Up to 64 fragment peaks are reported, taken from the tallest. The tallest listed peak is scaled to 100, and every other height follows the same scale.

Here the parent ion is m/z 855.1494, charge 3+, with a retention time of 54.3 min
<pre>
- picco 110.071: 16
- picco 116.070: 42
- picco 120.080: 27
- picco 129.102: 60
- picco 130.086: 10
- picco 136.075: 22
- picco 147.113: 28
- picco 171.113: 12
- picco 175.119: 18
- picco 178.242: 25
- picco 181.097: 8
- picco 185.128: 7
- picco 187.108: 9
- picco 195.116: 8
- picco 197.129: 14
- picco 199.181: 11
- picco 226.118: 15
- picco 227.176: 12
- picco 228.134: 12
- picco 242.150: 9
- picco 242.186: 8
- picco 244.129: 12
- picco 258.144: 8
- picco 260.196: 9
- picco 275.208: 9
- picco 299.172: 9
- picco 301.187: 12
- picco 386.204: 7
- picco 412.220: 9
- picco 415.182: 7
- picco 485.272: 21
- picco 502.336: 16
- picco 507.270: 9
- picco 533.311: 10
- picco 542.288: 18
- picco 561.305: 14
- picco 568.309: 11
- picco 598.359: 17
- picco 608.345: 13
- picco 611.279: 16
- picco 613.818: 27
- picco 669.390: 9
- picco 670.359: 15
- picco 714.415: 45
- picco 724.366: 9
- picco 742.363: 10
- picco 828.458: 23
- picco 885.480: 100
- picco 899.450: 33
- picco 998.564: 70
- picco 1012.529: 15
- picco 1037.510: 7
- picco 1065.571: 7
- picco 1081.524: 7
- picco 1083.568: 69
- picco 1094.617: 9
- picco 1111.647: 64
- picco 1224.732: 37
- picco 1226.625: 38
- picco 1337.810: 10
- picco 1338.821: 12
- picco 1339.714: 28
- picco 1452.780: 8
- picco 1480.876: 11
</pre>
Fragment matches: 147.113 y1 +K | 275.208 y2 +K | 502.336 y4 +NI | 714.415 y6 +PD | 828.458 y7 +N | 885.480 y8 +G | 998.564 y9 +I | 1111.647 y10 +L | 1224.732 y11 +I | 1337.810 y12 +L | 1480.876 y13 +E[Methyl] | 386.204 b4 | 485.272 b5 +V | 598.359 b6 +L | 669.390 b7 +A | 899.450 b9 +DD | 1012.529 b10 +I | 1083.568 b11 +A | 542.288 b11^2 | 1226.625 b12 +E[Methyl] | 613.818 b12^2 | 1339.714 b13 +L | 670.359 b13^2 | 129.102 y1-H2O | 130.086 y1-NH3 | 1094.617 y10-NH3 | 171.113 internal IG | 185.128 internal LA | 199.181 internal LI-CO | 227.176 internal LI | 228.134 internal NI | 242.186 internal IK | 244.129 internal DK | 415.182 internal LADD | 568.309 internal PDNIK | 1338.821 y12+i
Call: AADKVLADDIAE[Methyl]LILIGNPDNIKK [fairly high, 90%]
Modified residues: methylation on E12 | Chemical formula: C114H195N29O37 | Precursor mass error: -0.2 ppm | Matched intensity: 71% | Bonds covered: 17 of 23 | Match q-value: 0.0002 | Source protein: Phosphate acetyltransferase (pta, A0A2A6EL80) | Residues: 31-54 | Organism: Prevotella intermedia | Measured neutral mass: 2562.426 Da | Residues the ladder does not order: A1-K4, P19-D20, N21-I22

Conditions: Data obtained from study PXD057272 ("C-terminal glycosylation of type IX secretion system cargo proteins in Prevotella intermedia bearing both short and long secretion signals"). Source organism: Prevotella intermedia ATCC 25611 = DSM 20706. Sample details: strain: ATCC 25611; medium: brain-heart infusion and tryptic soy broth with hemin, vitamin K and cysteine; time: 24 h growth. Proteolysis: trypsin. Instrument | Orbitrap Fusion Lumos.